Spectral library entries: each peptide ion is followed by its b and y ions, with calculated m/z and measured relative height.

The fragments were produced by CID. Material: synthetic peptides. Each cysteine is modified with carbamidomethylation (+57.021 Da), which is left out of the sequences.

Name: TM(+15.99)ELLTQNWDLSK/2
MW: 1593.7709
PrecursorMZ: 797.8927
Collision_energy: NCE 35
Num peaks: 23
234.145 3 y2
249.090 6 b2
347.229 6 y3
378.133 12 b3
445.722 1 y7²⁺
462.256 14 y4
491.217 22 b4
604.301 23 b5
648.335 14 y5
705.349 9 b6
747.369 3 y12²⁺
762.378 34 y6
833.407 6 b7
890.437 27 y7
947.450 5 b8
991.484 100 y8
1104.568 50 y9
1133.530 8 b9
1217.652 18 y10
1248.557 6 b10
1346.695 26 y11
1361.641 9 b11
1448.673 5 b12

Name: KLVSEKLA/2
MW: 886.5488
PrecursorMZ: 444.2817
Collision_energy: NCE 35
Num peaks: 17
203.139 25 y2
214.647 4 b4²⁺
242.186 13 b2
323.692 10 y6²⁺
331.234 12 y3
341.255 20 b3
343.216 2 b6²⁺
380.234 2 y7²⁺
399.758 100 b7²⁺
428.287 8 b4
460.277 5 y4
547.309 34 y5
557.329 37 b5
646.377 78 y6
685.424 55 b6
759.461 61 y7
798.508 2 b7

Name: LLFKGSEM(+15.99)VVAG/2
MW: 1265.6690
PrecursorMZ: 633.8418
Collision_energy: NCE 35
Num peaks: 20
246.145 1 y3
374.244 3 b3
461.739 3 b8²⁺
492.249 1 y5
502.339 6 b4
511.273 37 b9²⁺
520.758 2 y10²⁺
559.360 1 b5
560.807 100 b10²⁺
577.300 2 y11²⁺
596.326 86 b11²⁺
621.291 1 y6
708.323 3 y7
765.345 1 y8
775.435 2 b7
893.440 1 y9
922.470 3 b8
1021.539 19 b9
1040.508 2 y10
1120.607 10 b10

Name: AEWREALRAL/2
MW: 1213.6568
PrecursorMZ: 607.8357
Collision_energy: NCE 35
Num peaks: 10
359.240 2 y3
414.756 1 y7²⁺
472.324 2 y4
506.770 14 b8²⁺
507.796 100 y8²⁺
542.288 4 b9²⁺
543.361 8 y5
672.404 9 y6
743.347 2 b6
856.431 3 b7

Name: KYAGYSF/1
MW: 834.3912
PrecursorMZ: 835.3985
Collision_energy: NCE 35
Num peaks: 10
253.118 5 y2
292.166 17 b2
363.203 12 b3
416.182 6 y3
420.224 11 b4
473.203 2 y4
544.240 14 y5
583.287 100 b5
670.320 64 b6
707.304 35 y6

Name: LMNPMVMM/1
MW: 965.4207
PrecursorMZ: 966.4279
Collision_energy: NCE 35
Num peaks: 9
281.099 2 y2
380.167 2 y3
456.228 1 b4
511.208 5 y4
587.268 10 b5
608.260 63 y5
686.336 100 b6
722.303 16 y6
817.377 69 b7

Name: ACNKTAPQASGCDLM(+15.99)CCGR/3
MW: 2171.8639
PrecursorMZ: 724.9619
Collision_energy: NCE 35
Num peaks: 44
232.140 9 y2
323.652 1 b6²⁺
346.118 1 b3
350.122 4 y5²⁺
392.171 12 y3
406.664 6 y6²⁺
436.208 7 b8²⁺
464.178 5 y7²⁺
471.727 13 b9²⁺
474.213 6 b4
515.243 15 b10²⁺
544.193 17 y8²⁺
552.202 52 y4
572.704 17 y9²⁺
575.261 11 b5
616.220 33 y10²⁺
623.769 19 b12²⁺
646.298 52 b6
651.738 30 y11²⁺
681.282 32 b13²⁺
699.237 49 y5
715.768 74 y12²⁺
737.824 11 b14²⁺
743.350 3 b7
764.294 100 y13²⁺
799.813 14 y14²⁺
811.342 31 b15²⁺
812.321 27 y6
850.336 12 y15²⁺
871.409 17 b8
891.357 11 b16²⁺
914.384 4 y16²⁺
927.348 27 y7
942.446 23 b9
971.405 42 y17²⁺
999.883 7 b18²⁺
1029.478 12 b10
1051.421 1 y18²⁺
1086.500 8 b11
1087.379 21 y8
1144.400 31 y9
1231.432 18 y10
1302.469 6 y11
1474.641 2 b14

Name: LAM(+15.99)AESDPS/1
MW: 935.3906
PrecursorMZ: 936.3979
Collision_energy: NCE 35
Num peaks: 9
332.164 1 b3
403.201 3 b4
532.244 15 b5
534.204 2 y5
605.241 3 y6
619.276 7 b6
734.303 100 b7
752.277 3 y7
831.355 24 b8

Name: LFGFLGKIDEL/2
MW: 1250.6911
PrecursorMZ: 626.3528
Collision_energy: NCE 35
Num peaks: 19
261.160 25 b2
318.181 17 b3
376.171 7 y3
465.250 28 b4
489.255 7 y4
496.284 10 b9²⁺
560.805 66 b10²⁺
569.811 10 y10²⁺
578.334 54 b5
617.350 59 y5
635.355 5 b6
674.372 88 y6
763.450 11 b7
787.456 54 y7
876.534 26 b8
934.524 9 y8
991.561 100 b9
1120.604 34 b10
1138.614 4 y10

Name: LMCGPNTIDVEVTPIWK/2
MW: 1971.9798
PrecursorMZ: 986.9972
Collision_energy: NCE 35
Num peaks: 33
333.192 10 y2
405.162 6 b3
446.276 5 y3
462.184 3 b4
486.282 1 y8²⁺
543.329 59 y4
559.237 3 b5
600.337 13 y10²⁺
644.377 46 y5
673.280 10 b6
707.882 3 y12²⁺
743.445 24 y6
756.409 10 y13²⁺
774.327 8 b7
784.920 9 y14²⁺
864.935 100 y15²⁺
872.488 67 y7
887.411 18 b8
930.455 17 y16²⁺
971.556 33 y8
1002.438 5 b9
1086.583 90 y9
1101.507 22 b10
1199.667 33 y10
1230.549 6 b11
1300.715 14 y11
1329.618 32 b12
1414.758 3 y12
1430.665 31 b13
1511.810 29 y13
1568.832 35 y14
1640.802 14 b15
1826.882 4 b16

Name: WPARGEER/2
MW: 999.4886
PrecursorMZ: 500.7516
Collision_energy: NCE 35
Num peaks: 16
175.119 18 y1
284.139 1 b2
304.162 92 y2
323.667 5 y5²⁺
355.176 6 b3
359.186 4 y6²⁺
407.712 14 y7²⁺
413.696 3 b7²⁺
433.204 2 y3
490.226 7 y4
511.278 4 b4
568.299 2 b5
646.327 1 y5
697.342 100 b6
814.417 1 y7
826.384 24 b7

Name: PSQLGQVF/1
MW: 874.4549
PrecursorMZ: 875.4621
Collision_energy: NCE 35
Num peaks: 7
313.151 8 b3
426.235 11 b4
483.256 5 b5
563.319 4 y5
611.315 36 b6
691.377 5 y6
710.383 100 b7

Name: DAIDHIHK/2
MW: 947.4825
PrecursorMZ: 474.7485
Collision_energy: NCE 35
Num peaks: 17
147.113 16 y1
187.071 30 b2
267.661 7 y4²⁺
284.172 27 y2
300.155 23 b3
325.174 3 y5²⁺
381.716 93 y6²⁺
397.256 29 y3
401.696 16 b7²⁺
415.182 32 b4
417.235 88 y7²⁺
534.315 71 y4
552.241 26 b5
649.342 100 y5
665.325 44 b6
762.426 28 y6
802.384 83 b7